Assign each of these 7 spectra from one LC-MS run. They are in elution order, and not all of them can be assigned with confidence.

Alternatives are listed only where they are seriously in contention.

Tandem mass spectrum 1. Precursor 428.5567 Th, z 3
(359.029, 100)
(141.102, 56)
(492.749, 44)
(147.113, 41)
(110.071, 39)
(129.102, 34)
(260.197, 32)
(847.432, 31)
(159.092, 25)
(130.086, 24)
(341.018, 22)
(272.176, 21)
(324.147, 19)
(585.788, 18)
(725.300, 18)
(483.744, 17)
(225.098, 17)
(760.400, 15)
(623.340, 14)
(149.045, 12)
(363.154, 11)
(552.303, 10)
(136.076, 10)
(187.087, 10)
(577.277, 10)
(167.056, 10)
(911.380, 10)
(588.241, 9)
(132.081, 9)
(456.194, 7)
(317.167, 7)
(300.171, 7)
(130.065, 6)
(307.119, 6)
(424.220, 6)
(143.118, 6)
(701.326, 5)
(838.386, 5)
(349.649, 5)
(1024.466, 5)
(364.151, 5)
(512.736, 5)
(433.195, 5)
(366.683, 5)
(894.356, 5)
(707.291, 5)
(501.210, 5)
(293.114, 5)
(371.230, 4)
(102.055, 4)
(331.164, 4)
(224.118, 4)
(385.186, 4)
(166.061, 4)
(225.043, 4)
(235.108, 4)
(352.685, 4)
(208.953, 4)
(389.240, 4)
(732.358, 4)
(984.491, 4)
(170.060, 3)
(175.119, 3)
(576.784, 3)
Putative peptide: not identified

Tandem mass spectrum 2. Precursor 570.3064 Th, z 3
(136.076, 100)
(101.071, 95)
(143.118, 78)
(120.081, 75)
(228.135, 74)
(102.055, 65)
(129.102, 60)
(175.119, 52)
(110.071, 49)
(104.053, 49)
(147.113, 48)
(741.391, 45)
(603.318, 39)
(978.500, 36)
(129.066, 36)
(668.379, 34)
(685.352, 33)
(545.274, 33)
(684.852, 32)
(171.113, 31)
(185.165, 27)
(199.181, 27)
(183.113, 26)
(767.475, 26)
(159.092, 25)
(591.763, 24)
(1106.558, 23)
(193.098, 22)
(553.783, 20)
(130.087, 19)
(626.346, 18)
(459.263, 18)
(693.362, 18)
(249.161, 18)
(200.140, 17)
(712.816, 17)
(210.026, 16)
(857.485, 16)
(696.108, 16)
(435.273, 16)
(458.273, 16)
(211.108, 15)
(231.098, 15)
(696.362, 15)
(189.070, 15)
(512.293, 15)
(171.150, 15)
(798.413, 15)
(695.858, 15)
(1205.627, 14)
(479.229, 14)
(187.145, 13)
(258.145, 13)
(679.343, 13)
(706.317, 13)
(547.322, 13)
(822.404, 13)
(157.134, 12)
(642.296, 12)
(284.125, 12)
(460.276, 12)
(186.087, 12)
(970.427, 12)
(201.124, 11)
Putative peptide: LNLYVQGNKED[Methyl]FVR
Confidence in the match: low, 45%
Alternatives: LNLYVQGNKE[Methyl]DFVR [very low, 20%]; other [very low, 35%]
Assigned peaks, assuming the first:
(136.076, 100) (immonium Y)
(101.071, 95) (immonium Q)
(143.118, 78) (?)
(120.081, 75) (immonium F)
(228.135, 74) (b2)
(102.055, 65) (immonium E)
(129.102, 60) (?)
(175.119, 52) (y1)
(110.071, 49) (?)
(104.053, 49) (?)
(147.113, 48) (?)
(741.391, 45) (y12^2)
(603.318, 39) (y10^2)
(978.500, 36) (y8)
(129.066, 36) (?)
(668.379, 34) (?)
(685.352, 33) (y11^2 M+1)
(545.274, 33) (y9-NH3^2)
(684.852, 32) (y11^2)
(171.113, 31) (?)
(185.165, 27) (?)
(199.181, 27) (?)
(183.113, 26) (?)
(767.475, 26) (?)
(159.092, 25) (?)
(591.763, 24) (?)
(1106.558, 23) (y9)
(193.098, 22) (?)
(553.783, 20) (y9^2)
(130.087, 19) (?)
(626.346, 18) (?)
(459.263, 18) (?)
(693.362, 18) (?)
(249.161, 18) (?)
(200.140, 17) (a2)
(712.816, 17) (?)
(210.026, 16) (?)
(857.485, 16) (?)
(696.108, 16) (?)
(435.273, 16) (?)
(458.273, 16) (?)
(211.108, 15) (b2-NH3)
(231.098, 15) (?)
(696.362, 15) (?)
(189.070, 15) (?)
(512.293, 15) (?)
(171.150, 15) (?)
(798.413, 15) (y13^2)
(695.858, 15) (?)
(1205.627, 14) (y10)
(479.229, 14) (?)
(187.145, 13) (?)
(258.145, 13) (?)
(679.343, 13) (y5)
(706.317, 13) (?)
(547.322, 13) (?)
(822.404, 13) (?)
(157.134, 12) (?)
(642.296, 12) (?)
(284.125, 12) (?)
(460.276, 12) (?)
(186.087, 12) (?)
(970.427, 12) (?)
(201.124, 11) (?)

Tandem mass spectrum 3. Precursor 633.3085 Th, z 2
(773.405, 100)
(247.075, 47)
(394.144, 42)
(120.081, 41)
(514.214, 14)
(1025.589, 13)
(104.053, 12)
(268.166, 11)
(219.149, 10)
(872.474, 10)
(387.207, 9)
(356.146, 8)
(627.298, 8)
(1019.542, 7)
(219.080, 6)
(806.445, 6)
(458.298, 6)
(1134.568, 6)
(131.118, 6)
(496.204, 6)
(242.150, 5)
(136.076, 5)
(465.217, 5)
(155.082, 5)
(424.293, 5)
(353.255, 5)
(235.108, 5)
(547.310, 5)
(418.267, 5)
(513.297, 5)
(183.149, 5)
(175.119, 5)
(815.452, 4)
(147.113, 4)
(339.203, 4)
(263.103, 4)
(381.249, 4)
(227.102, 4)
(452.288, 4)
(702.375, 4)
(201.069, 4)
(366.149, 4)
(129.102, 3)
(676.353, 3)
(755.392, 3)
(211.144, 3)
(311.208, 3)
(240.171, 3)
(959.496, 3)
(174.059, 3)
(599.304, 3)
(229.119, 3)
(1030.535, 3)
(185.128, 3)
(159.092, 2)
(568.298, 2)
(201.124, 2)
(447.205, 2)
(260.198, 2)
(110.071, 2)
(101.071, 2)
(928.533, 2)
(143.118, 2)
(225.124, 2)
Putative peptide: unknown

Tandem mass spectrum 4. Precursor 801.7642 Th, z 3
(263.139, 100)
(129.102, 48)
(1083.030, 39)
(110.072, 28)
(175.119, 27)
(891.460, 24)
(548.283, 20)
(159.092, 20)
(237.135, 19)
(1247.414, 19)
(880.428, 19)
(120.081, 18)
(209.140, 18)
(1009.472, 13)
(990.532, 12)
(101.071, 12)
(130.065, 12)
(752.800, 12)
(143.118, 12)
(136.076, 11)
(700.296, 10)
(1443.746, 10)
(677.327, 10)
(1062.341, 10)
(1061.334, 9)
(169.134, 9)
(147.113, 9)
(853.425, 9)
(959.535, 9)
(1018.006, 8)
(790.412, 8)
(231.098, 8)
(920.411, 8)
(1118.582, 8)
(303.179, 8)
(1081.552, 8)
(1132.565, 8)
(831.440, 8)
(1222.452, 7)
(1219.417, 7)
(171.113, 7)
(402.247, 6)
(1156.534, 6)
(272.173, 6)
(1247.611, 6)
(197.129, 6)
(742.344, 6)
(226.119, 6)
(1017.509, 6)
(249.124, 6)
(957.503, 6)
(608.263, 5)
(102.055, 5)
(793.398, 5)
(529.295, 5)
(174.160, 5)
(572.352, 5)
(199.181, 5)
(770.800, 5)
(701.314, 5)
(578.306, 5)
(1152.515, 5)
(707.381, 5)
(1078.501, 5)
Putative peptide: KLQADQFKPVEQVTLEPFER as its M+1 isotope
Confidence in the match: very high, 98%
Alternatives: none in contention
Intensity explained: 23%
Stretches of unproven order: K1-F7, P9-E11, F18-E19
Assigned peaks:
(263.139, 100) (?)
(129.102, 48) (?)
(1083.030, 39) (?)
(110.072, 28) (?)
(175.119, 27) (y1)
(891.460, 24) (y7)
(548.283, 20) (y4)
(159.092, 20) (?)
(237.135, 19) (?)
(1247.414, 19) (?)
(880.428, 19) (?)
(120.081, 18) (immonium F)
(209.140, 18) (?)
(1009.472, 13) (?)
(990.532, 12) (y8)
(101.071, 12) (immonium Q)
(130.065, 12) (?)
(752.800, 12) (?)
(143.118, 12) (?)
(136.076, 11) (?)
(700.296, 10) (?)
(1443.746, 10) (y12)
(677.327, 10) (y5)
(1062.341, 10) (?)
(1061.334, 9) (?)
(169.134, 9) (?)
(147.113, 9) (?)
(853.425, 9) (?)
(959.535, 9) (b8)
(1018.006, 8) (?)
(790.412, 8) (y6)
(231.098, 8) (?)
(920.411, 8) (?)
(1118.582, 8) (y9)
(303.179, 8) (?)
(1081.552, 8) (?)
(1132.565, 8) (?)
(831.440, 8) (b7)
(1222.452, 7) (?)
(1219.417, 7) (?)
(171.113, 7) (?)
(402.247, 6) (?)
(1156.534, 6) (?)
(272.173, 6) (?)
(1247.611, 6) (?)
(197.129, 6) (?)
(742.344, 6) (?)
(226.119, 6) (y3^2)
(1017.509, 6) (?)
(249.124, 6) (?)
(957.503, 6) (?)
(608.263, 5) (?)
(102.055, 5) (immonium E)
(793.398, 5) (?)
(529.295, 5) (?)
(174.160, 5) (?)
(572.352, 5) (?)
(199.181, 5) (?)
(770.800, 5) (?)
(701.314, 5) (?)
(578.306, 5) (?)
(1152.515, 5) (?)
(707.381, 5) (?)
(1078.501, 5) (?)

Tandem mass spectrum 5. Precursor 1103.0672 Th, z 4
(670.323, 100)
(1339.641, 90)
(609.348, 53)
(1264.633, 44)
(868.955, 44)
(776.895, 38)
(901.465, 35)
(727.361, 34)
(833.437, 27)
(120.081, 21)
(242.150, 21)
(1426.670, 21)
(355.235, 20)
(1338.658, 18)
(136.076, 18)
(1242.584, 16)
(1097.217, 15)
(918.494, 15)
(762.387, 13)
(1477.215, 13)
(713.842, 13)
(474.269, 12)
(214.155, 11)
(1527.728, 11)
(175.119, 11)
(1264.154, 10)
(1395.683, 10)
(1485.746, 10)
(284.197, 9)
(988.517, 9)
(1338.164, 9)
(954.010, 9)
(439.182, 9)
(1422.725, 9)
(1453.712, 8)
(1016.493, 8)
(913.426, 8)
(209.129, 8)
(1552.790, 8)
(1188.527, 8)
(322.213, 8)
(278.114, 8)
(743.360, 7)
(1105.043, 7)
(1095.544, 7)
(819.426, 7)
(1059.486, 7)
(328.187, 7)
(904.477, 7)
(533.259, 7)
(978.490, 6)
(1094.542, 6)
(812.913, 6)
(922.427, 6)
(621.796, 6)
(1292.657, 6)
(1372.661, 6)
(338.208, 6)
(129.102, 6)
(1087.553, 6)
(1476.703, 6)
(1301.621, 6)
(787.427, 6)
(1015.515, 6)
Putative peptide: YGFTAVDRPEGFLVLAVASLGEEIKEFPSPPEDTRALEEK as its M+2 isotope
Confidence in the match: low, 60%
Alternatives: other [low, 40%]
Assigned peaks:
(670.323, 100) (?)
(1339.641, 90) (?)
(609.348, 53) (?)
(1264.633, 44) (?)
(868.955, 44) (b16^2)
(776.895, 38) (b14^2)
(901.465, 35) (?)
(727.361, 34) (b13^2)
(833.437, 27) (b15^2)
(120.081, 21) (immonium F)
(242.150, 21) (int. AVA)
(1426.670, 21) (?)
(355.235, 20) (int. LAVA)
(1338.658, 18) (?)
(136.076, 18) (immonium Y)
(1242.584, 16) (?)
(1097.217, 15) (?)
(918.494, 15) (b17^2)
(762.387, 13) (?)
(1477.215, 13) (?)
(713.842, 13) (?)
(474.269, 12) (?)
(214.155, 11) (?)
(1527.728, 11) (?)
(175.119, 11) (?)
(1264.154, 10) (?)
(1395.683, 10) (?)
(1485.746, 10) (?)
(284.197, 9) (int. VLA)
(988.517, 9) (b19-H2O^2)
(1338.164, 9) (?)
(954.010, 9) (b18^2)
(439.182, 9) (int. PPED)
(1422.725, 9) (?)
(1453.712, 8) (b13)
(1016.493, 8) (?)
(913.426, 8) (?)
(209.129, 8) (?)
(1552.790, 8) (b14)
(1188.527, 8) (?)
(322.213, 8) (?)
(278.114, 8) (?)
(743.360, 7) (?)
(1105.043, 7) (?)
(1095.544, 7) (?)
(819.426, 7) (?)
(1059.486, 7) (?)
(328.187, 7) (?)
(904.477, 7) (?)
(533.259, 7) (?)
(978.490, 6) (?)
(1094.542, 6) (?)
(812.913, 6) (?)
(922.427, 6) (?)
(621.796, 6) (?)
(1292.657, 6) (?)
(1372.661, 6) (?)
(338.208, 6) (?)
(129.102, 6) (y1-H2O)
(1087.553, 6) (?)
(1476.703, 6) (?)
(1301.621, 6) (?)
(787.427, 6) (?)
(1015.515, 6) (?)

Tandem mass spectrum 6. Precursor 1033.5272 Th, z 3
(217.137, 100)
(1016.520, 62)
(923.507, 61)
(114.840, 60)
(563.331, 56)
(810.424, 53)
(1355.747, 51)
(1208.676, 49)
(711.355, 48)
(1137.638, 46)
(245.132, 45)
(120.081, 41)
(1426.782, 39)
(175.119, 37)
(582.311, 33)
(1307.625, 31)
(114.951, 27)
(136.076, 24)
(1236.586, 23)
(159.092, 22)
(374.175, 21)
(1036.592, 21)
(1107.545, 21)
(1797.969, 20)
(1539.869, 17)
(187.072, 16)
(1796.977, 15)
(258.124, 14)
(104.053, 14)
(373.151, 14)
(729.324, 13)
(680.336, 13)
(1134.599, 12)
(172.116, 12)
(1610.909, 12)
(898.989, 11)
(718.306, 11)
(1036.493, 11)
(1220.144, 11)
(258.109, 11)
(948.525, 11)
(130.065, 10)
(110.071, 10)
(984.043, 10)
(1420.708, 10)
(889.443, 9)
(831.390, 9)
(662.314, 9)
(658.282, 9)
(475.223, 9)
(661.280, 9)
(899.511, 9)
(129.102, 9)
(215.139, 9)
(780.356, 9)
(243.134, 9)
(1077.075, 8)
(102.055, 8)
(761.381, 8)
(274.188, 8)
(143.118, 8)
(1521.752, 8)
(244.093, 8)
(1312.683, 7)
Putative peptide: no peptide assigned

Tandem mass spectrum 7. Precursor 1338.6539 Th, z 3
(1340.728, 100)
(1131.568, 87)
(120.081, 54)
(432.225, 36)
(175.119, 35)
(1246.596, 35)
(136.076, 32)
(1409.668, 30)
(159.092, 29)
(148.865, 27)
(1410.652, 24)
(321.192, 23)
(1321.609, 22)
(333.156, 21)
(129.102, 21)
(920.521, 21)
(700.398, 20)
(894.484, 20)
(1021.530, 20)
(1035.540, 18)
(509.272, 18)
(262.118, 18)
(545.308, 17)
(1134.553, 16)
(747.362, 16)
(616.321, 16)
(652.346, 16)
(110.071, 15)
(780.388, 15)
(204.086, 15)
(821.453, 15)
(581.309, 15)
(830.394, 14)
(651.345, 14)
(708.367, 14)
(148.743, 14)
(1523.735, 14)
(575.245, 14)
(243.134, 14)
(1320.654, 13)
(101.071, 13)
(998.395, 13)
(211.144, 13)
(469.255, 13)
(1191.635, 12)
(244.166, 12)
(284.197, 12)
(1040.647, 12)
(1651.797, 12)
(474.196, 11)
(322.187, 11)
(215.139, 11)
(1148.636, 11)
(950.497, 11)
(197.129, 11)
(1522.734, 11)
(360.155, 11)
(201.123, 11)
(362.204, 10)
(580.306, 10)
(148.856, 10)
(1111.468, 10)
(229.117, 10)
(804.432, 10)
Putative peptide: NFAVIYLVDITEVPDFNTM[Oxidation]YELYDPSTVMFFFR as its M+1 isotope
Confidence in the match: moderate, 80%
Alternatives: NFAVIYLVDITEVPDFN[Deamidated]TM[Oxidation]YELYDPSTVMFFFR [very low, 5%]; other [very low, 15%]
Assigned peaks, assuming the first:
(1340.728, 100) (?)
(1131.568, 87) (y9)
(120.081, 54) (immonium F)
(432.225, 36) (b4)
(175.119, 35) (y1)
(1246.596, 35) (y10)
(136.076, 32) (immonium Y)
(1409.668, 30) (y11)
(159.092, 29) (?)
(148.865, 27) (?)
(1410.652, 24) (?)
(321.192, 23) (?)
(1321.609, 22) (?)
(333.156, 21) (b3)
(129.102, 21) (?)
(920.521, 21) (b8)
(700.398, 20) (?)
(894.484, 20) (?)
(1021.530, 20) (?)
(1035.540, 18) (b9)
(509.272, 18) (?)
(262.118, 18) (b2)
(545.308, 17) (b5)
(1134.553, 16) (?)
(747.362, 16) (y5)
(616.321, 16) (y4)
(652.346, 16) (?)
(110.071, 15) (?)
(780.388, 15) (?)
(204.086, 15) (?)
(821.453, 15) (b7)
(581.309, 15) (?)
(830.394, 14) (?)
(651.345, 14) (?)
(708.367, 14) (b6)
(148.743, 14) (?)
(1523.735, 14) (y12 M+1)
(575.245, 14) (int. PDFNT)
(243.134, 14) (int. EL)
(1320.654, 13) (?)
(101.071, 13) (?)
(998.395, 13) (?)
(211.144, 13) (?)
(469.255, 13) (y3)
(1191.635, 12) (?)
(244.166, 12) (?)
(284.197, 12) (int. AVI)
(1040.647, 12) (?)
(1651.797, 12) (y13)
(474.196, 11) (int. PDFN)
(322.187, 11) (y2)
(215.139, 11) (int. IT)
(1148.636, 11) (b10)
(950.497, 11) (?)
(197.129, 11) (int. VP)
(1522.734, 11) (y12)
(360.155, 11) (int. PDF)
(201.123, 11) (int. TV)
(362.204, 10) (?)
(580.306, 10) (?)
(148.856, 10) (?)
(1111.468, 10) (?)
(229.117, 10) (int. DI)
(804.432, 10) (b7-NH3)

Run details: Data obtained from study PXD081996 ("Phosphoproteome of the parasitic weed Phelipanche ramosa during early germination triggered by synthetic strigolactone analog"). Sample conditions: organism: Phelipanche ramosa; material: seeds. The digesting enzyme was trypsin. Note that the data were acquired on Orbitrap Exploris 240 with HCD fragmentation.